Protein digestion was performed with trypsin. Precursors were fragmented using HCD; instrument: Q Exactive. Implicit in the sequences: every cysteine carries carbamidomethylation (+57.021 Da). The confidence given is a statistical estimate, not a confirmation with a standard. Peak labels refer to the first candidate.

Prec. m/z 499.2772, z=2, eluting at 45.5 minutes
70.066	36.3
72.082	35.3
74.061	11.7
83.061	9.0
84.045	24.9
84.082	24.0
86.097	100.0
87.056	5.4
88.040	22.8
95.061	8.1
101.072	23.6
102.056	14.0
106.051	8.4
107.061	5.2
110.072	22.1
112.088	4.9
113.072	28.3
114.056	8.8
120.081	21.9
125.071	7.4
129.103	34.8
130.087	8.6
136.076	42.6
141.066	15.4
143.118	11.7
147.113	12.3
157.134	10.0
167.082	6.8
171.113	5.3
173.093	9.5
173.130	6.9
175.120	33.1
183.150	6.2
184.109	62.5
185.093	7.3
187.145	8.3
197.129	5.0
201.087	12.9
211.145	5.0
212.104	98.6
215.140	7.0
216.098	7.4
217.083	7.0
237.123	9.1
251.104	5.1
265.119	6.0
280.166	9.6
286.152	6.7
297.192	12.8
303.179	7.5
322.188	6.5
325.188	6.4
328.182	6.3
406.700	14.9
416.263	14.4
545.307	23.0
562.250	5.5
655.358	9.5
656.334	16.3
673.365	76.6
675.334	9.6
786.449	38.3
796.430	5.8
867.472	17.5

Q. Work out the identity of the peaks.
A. 84.05 Imm-E-H2O, 86.10 Imm-L/I, 87.06 Imm-N, 101.07 Imm-Q, 102.06 Imm-E, 112.09 Imm-R-NH3, 113.07 a1, 141.07 b1, 175.12 y1, 184.11 a2, 212.10 b2, 286.15 y2-NH3, 297.19 a3, 303.18 y2, 325.19 b3, 328.18 y5-H2O²⁺, 416.26 y3, 545.31 y4, 655.36 y5-H2O, 656.33 y5-NH3, 673.37 y5, 786.45 y6

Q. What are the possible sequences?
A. [Delta:H(2)C(2)]-NAIQEIQR
Match confidence: 85%